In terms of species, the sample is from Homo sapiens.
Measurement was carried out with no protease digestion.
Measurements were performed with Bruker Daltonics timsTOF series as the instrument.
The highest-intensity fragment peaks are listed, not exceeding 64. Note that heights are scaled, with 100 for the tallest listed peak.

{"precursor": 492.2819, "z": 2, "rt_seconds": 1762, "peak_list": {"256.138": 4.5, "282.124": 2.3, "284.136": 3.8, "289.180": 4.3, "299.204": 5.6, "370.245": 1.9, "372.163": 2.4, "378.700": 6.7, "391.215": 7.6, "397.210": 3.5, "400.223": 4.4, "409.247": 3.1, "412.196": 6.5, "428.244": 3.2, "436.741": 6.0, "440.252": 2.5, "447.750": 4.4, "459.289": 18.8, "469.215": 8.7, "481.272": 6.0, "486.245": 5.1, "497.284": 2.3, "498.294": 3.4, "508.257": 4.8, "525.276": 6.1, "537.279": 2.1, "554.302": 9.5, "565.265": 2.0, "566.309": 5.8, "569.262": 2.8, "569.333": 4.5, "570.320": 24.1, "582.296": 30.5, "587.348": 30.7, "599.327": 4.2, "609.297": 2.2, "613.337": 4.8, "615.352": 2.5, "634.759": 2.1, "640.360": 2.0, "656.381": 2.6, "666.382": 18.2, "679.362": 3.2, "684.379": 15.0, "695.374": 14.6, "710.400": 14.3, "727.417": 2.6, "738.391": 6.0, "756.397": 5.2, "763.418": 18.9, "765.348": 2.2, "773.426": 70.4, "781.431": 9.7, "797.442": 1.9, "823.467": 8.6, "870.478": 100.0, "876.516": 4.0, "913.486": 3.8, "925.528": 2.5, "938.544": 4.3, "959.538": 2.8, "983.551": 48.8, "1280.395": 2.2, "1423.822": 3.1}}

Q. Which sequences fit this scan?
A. LPWQGLKAA (prob. 99%)

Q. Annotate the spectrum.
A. 256.138 internal-PW-CO; 284.136 internal-PW; 289.180 y3+; 299.204 internal-GLK; 370.245 internal-GLKA; 372.163 internal-WQG; 378.700 y7-NH3++; 397.210 b3+; 412.196 internal-PWQ; 447.750 b8++; 459.289 y5+; 469.215 internal-PWQG; 497.284 a4+; 508.257 b4-NH3+; 525.276 b4+; 554.302 a5+; 565.265 b5-NH3+; 570.320 y6-NH3+; 582.296 b5+; 587.348 y6+; 695.374 b6+; 756.397 y7-NH3+; 773.426 y7+; 823.467 b7+; 870.478 y8+; 876.516 b8-H2O+; 983.551 parent+